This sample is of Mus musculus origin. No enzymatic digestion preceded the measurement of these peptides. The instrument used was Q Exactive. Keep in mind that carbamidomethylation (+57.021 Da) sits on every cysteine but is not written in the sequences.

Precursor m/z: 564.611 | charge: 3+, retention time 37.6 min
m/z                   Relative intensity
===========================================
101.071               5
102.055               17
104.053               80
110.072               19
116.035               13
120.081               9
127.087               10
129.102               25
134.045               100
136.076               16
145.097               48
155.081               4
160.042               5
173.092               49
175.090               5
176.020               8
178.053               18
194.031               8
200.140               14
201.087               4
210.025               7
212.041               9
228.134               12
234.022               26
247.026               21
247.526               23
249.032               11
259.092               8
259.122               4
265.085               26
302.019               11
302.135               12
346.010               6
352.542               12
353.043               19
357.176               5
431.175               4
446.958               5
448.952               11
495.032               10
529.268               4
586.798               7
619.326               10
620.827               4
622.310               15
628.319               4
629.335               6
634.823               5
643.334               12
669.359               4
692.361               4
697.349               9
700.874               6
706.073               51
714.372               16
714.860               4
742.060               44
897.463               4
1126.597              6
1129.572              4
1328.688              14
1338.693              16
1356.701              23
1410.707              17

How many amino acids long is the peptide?
Peptide length = 15 residues.

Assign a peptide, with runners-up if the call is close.
TAEEKKELENLAAMD
Estimated probability: 0.99
Also possible: none in contention

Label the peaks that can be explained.
- 134.05: y1
- 104.05: immonium M
- 173.09: b2
- 145.10: a2
- 265.09: y2
- 1356.70: b12
- 1410.71: b13-NH3
- 102.06: immonium E
- 1338.69: b12-H2O
- 714.37: b13^2+
- 200.14: internal NL-CO
- 116.04: y1-H2O
- 228.13: internal NL
- 302.14: b3
- 643.33: b11^2+
- 259.09: internal EE
- 586.80: b10^2+
- 357.18: internal LEN
- 634.82: b11-NH3^2+
- 155.08: b2-H2O
- 431.18: b4
- 201.09: internal AE
- 669.36: b6-H2O